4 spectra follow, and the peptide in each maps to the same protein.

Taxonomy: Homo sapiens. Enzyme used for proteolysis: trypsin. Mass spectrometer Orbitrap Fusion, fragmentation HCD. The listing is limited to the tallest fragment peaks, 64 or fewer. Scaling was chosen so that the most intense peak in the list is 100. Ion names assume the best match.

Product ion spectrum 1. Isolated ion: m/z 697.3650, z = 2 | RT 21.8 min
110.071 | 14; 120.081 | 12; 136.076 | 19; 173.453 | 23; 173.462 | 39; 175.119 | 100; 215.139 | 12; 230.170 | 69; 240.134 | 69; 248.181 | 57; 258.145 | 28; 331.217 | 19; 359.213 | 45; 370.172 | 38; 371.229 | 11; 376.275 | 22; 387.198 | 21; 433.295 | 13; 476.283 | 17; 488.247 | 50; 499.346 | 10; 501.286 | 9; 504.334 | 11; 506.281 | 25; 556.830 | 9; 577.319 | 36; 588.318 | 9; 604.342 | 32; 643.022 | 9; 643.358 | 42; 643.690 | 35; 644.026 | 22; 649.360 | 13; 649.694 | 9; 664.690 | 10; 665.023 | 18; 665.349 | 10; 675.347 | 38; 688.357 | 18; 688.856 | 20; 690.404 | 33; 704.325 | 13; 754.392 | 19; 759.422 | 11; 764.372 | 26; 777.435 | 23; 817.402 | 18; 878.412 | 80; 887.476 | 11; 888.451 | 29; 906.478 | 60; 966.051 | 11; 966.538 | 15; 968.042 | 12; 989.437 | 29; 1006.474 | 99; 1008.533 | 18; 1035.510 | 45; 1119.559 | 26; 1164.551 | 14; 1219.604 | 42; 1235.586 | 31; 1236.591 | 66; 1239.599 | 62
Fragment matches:
175.119: y1
230.170: intact tag
906.478: b6
488.247: y4
1035.510: y9
359.213: b1
1219.604: b9
370.172: y3-NH3
577.319: b3
690.404: b4
506.281: b2
777.435: b5
387.198: y3
688.856: p-H2O 2+ M+1
331.217: a1
688.357: p-H2O 2+
817.402: y7
704.325: y6
120.081: F immonium
759.422: b5-H2O
Matches:
* (+229.16)-EFALSETPDR: 0.99

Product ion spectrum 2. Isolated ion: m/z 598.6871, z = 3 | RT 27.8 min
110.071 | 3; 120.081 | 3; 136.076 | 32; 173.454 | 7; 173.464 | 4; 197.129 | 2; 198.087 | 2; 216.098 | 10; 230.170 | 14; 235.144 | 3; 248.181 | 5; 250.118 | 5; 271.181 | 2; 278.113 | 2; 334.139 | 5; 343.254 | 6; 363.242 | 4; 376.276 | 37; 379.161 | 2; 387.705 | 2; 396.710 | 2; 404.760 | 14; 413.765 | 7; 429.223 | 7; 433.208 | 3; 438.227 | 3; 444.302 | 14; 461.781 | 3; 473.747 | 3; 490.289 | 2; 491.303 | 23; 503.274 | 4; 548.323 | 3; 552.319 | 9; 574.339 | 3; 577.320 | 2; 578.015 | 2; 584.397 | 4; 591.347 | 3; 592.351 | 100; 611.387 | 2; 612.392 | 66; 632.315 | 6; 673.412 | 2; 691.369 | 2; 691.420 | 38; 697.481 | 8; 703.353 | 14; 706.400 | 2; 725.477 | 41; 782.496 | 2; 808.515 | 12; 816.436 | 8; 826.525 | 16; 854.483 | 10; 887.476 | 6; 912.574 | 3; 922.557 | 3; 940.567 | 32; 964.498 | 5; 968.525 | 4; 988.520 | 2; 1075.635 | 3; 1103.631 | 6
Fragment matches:
592.351: y3
612.392: b4
725.477: b5
691.420: y4
376.276: y1
136.076: Y immonium
940.567: b7
491.303: y2
826.525: b6
230.170: intact tag
444.302: b2
808.515: b6-H2O
854.483: y5
216.098: internal-TN
697.481: a5
343.254: b1
1103.631: b8
250.118: internal-NY-CO
584.397: a4
968.525: y6
922.557: b7-H2O
574.339: y3-H2O
912.574: a7
1075.635: a8
198.087: internal-TN-H2O
278.113: internal-NY
673.412: y4-H2O
379.161: internal-TNY
Matches:
* (+229.16)-ITPAITNYVTDK(+229.16): 0.99

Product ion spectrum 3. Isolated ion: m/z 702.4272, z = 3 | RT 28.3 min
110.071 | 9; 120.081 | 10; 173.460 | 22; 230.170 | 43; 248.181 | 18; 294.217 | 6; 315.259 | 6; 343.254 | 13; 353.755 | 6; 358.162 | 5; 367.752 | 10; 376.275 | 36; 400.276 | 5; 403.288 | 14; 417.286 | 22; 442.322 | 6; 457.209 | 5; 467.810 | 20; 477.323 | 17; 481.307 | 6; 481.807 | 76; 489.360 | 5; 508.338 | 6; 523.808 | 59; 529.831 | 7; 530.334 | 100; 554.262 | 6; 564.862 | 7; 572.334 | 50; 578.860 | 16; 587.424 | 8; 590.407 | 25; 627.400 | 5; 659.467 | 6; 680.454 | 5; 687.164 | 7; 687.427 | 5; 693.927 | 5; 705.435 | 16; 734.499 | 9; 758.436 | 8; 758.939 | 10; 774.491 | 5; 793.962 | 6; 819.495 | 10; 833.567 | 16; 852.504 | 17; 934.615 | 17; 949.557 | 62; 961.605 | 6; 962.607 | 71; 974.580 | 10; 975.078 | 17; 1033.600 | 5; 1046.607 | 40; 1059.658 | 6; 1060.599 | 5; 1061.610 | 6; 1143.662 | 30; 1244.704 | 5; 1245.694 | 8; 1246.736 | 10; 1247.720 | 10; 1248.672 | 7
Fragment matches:
530.334: b5 2+
481.807: b4 2+
962.607: b4
949.557: y6
523.808: y7 2+
572.334: y8 2+
230.170: intact tag
1046.607: y7
376.275: y1
1143.662: y8
590.407: y3
417.286: b3 2+
477.323: y2
852.504: y5
934.615: a4
705.435: y4
578.860: b6 2+
833.567: b3
367.752: b2 2+
758.939: b9 2+ M+1
120.081: F immonium
734.499: b2
758.436: b9 2+
587.424: b1
1059.658: b5
294.217: b1 2+
554.262: internal-PPPFD
457.209: internal-PPFD
687.427: y4-H2O
Matches:
* (+229.16)-K(+229.16)FVEPPPFDLTK(+229.16): 0.99

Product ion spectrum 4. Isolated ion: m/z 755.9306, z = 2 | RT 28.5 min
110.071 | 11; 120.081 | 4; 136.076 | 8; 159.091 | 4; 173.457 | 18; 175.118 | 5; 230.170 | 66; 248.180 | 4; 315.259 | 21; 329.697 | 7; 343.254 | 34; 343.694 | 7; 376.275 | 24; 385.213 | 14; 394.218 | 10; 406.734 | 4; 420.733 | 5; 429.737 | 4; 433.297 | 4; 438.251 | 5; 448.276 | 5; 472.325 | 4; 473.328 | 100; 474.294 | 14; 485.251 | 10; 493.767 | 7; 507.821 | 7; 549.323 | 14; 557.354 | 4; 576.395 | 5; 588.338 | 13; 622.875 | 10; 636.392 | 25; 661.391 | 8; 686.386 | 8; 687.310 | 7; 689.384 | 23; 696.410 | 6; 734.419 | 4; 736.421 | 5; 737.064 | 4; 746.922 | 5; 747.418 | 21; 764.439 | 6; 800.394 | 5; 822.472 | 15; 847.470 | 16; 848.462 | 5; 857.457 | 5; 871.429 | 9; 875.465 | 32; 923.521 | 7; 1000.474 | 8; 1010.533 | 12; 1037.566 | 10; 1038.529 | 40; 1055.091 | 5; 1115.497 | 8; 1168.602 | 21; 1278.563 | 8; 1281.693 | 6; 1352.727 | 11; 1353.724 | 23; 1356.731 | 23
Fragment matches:
473.328: y2
230.170: intact tag
1038.529: b6
343.254: b1
875.465: b5
636.392: y3
376.275: y1
689.384: b4
315.259: a1
747.418: p-NH3 2+
1168.602: y7
847.470: a5
822.472: y4
474.294: b2
588.338: b3
1010.533: a6
1037.566: y6
661.391: a4
136.076: Y immonium
923.521: y5
746.922: p-H2O 2+
857.457: b5-H2O
159.091: W immonium
Matches:
* (+229.16)-IMNTWYPK(+229.16): 0.99

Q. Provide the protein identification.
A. Dynein axonemal heavy chain 12 (DNAH12, Q6ZR08).